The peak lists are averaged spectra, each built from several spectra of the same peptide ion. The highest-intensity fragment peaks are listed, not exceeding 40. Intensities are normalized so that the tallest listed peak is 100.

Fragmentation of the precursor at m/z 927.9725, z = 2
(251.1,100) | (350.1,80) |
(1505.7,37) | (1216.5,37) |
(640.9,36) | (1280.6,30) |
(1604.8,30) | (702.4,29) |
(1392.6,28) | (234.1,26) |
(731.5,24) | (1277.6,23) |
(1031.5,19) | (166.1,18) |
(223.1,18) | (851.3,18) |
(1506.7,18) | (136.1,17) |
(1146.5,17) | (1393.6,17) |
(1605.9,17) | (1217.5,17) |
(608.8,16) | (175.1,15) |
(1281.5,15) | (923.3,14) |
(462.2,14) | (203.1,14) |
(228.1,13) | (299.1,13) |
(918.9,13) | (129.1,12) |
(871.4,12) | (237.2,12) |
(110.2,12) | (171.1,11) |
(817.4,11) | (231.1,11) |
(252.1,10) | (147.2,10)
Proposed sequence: LHVIDMDTIDVSNLNR, probability 99%
Modified residues: none | Chemical formula: C78H131N23O27S | Explained intensity: 59% | Backbone bonds with an ion: 10 of 15
What each peak is: [(110.2, "imm(H)"), (175.1, "y1"), (223.1, "a2"), (234.1, "b2-NH3"), (251.1, "b2"), (350.1, "b3"), (702.4, "y6"), (817.4, "y7"), (871.4, "y15^2+"), (918.9, "prec-H2O^2+"), (1031.5, "y9"), (1146.5, "y10"), (1277.6, "y11"), (1392.6, "y12"), (1393.6, "y12 M+1"), (1505.7, "y13"), (1506.7, "y13 M+1"), (1604.8, "y14"), (1605.9, "y14 M+1")]

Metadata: The sample was taken from Zea mays. Ions fragmented via HCD. Fragment m/z values are accurate only to about 0.5.